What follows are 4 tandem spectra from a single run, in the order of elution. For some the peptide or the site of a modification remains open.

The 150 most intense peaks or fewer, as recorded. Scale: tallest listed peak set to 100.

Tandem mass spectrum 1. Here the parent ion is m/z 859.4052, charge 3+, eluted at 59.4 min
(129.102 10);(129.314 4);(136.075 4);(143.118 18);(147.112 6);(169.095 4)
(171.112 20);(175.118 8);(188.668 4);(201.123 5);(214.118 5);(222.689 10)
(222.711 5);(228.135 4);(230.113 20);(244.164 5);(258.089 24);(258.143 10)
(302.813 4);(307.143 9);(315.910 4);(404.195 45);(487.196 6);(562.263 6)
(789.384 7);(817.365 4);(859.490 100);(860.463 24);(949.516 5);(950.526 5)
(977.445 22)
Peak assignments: y1 +K (147.11), y2 +C[Carbamidomethyl] (307.14), y3 +P (404.20), y5 +GT (562.26), y7 +VQ (789.38), y9 +GM (977.45), b2 +VA (171.11), b3 +S (258.14), y1-H2O (129.10), a2 (143.12), int. SI (201.12), int. IN (228.14), int. PC[Carbamidomethyl] (258.09)
Putative peptide: VASINDFHTTPN[Deamidated]TSLGMVQGTPC[Carbamidomethyl]K (confidence 0.50); VASIN[Deamidated]DFHTTPNTSLGMVQGTPC[Carbamidomethyl]K (confidence 0.35)
Protein match: Mitotic checkpoint serine/threonine-protein kinase BUB1 (Bub1, O08901)

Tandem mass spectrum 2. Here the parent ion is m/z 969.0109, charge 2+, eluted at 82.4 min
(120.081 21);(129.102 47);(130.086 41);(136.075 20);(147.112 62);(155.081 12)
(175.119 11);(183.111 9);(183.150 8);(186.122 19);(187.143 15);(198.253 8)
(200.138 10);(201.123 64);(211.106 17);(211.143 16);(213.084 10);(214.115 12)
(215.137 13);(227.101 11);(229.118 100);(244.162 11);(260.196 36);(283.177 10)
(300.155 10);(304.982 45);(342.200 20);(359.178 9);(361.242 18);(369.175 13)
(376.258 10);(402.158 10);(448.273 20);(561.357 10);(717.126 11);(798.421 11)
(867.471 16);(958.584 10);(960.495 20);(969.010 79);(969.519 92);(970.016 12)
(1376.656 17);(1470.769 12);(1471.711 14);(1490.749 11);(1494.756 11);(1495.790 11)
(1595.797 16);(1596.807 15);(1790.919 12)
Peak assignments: y1 +K (147.11), y2 +L (260.20), y3 +T (361.24), y4 +S (448.27), y5 +L (561.36), y9 (958.58), y14 (1494.76), y15 +T (1595.80), y15^2+ (798.42), b2 +EV (229.12), b3 +L (342.20), b13 (1376.66), b17 (1790.92), y1-H2O (129.10), y1-NH3 (130.09), b2-H2O (211.11), b14-H2O (1471.71), a2 (201.12), parent-NH3^2+ (960.50), parent^2+ (969.01), int. LT-CO (187.14), int. LT (215.14), parent^2+ isotope (969.52), parent^2+ 2nd isotope (970.02), y15 isotope (1596.81)
Putative peptide: EVLTGNDEVIGQVLSTLK and a sodium ion in place of a proton (+21.982 Da), position not fixed by the fragments (confidence 0.90)
Protein match: V-type proton ATPase subunit S1 (Atp6ap1, Q9R1Q9)

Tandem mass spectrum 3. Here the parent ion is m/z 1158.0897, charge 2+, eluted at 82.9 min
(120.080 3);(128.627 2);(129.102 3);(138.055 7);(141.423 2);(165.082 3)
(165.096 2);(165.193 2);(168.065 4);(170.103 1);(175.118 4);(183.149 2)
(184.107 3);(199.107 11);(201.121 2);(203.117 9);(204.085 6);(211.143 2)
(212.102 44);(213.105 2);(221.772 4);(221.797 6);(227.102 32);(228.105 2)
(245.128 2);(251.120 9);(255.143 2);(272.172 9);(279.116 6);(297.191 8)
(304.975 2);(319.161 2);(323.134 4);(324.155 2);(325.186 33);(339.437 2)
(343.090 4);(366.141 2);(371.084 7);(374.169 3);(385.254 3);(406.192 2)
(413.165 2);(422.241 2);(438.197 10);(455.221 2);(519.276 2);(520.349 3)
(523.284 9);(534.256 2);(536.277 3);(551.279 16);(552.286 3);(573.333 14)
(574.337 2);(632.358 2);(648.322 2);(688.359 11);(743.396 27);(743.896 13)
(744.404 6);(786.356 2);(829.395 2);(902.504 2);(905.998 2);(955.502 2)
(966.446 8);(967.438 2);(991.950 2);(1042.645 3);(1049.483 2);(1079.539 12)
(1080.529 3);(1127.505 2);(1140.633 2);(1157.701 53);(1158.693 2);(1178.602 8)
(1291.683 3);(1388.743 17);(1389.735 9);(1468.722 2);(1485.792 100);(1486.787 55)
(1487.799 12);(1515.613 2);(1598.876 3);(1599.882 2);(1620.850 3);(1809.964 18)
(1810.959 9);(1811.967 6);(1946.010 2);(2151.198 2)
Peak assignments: y1 +R (175.12), y2 +P (272.17), y3 +L (385.25), y5 +TS (573.33), y6 +D (688.36), y8 +YD (966.45), y9 +L (1079.54), y10 +V (1178.60), y11 +L (1291.68), y12 +P (1388.74), y13 +P (1485.79), y13^2+ (743.40), y14 +L (1598.88), y16 +PN (1809.96), b2 +FM (279.12), b7 (829.40), y2-NH3 (255.14), y7-NH3 (786.36), a2 (251.12), int. LP-CO (183.15), int. PN-CO (184.11), int. PE-CO (199.11), int. SL (201.12), int. LP (211.14), int. PN (212.10), int. PE (227.10), int. PEP (324.16), int. PNL (325.19), int. PNLP (422.24), int. PEPN (438.20), int. PPLVL (520.35), int. PEPNL (551.28), imm(F) (120.08), int. PN isotope (213.11), int. PE isotope (228.11), int. PEPNL isotope (552.29), y5 isotope (574.34), y13^2+ isotope (743.90), y13^2+ 2nd isotope (744.40), y12 isotope (1389.74), y13 isotope (1486.79), y13 2nd isotope (1487.80), y14 isotope (1599.88), y16 isotope (1810.96), y16 2nd isotope (1811.97)
Putative peptide: FMPEPNLPPLVLYDDTSLPR isolated at M+1 (confidence 0.99)
Modified residues: none
Explained intensity: 73%
Protein match: Glutamyl-tRNA(Gln) amidotransferase subunit B, mitochondrial (Gatb, Q99JT1)
Order not shown by the fragments: F1-M2, P3-E4, P5-N6, Y13-D14, T16-S17

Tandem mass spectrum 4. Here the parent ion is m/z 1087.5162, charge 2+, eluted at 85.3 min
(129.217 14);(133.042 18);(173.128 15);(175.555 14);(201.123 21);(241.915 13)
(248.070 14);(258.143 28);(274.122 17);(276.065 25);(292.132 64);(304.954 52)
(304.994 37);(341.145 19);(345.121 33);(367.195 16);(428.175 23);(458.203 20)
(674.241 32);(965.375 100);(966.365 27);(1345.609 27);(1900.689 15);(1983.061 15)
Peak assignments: y2 +C[Carbamidomethyl]I (292.13), y8 (965.38), y12 (1345.61), b2 +SL (201.12), b3 +G (258.14), y2-H2O (274.12), a2 (173.13), int. PEN (341.15), int. PSC[Carbamidomethyl] (345.12), int. PENS (428.18), int. LPSC[Carbamidomethyl] (458.20), int. PENSMD (674.24), imm(C(cam)) (133.04)
Putative peptide: SLGLPSC[Carbamidomethyl]IPGLLPENSMDC[Carbamidomethyl]I isolated at M+1 (confidence 0.90)
Modified residues: carbamidomethylation on C7 and carbamidomethylation on C19
Explained intensity: 63%
Protein match: Histone chaperone ASF1B (Asf1b, Q9DAP7)
Order not shown by the fragments: S1-L2, L4-I8, P9-L12, P13-D18, C19-I20

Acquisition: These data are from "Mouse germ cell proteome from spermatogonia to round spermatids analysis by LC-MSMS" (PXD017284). The sample was taken from Mus musculus. Proteins were digested with trypsin. Instrument: Q Exactive HF; fragmentation: HCD.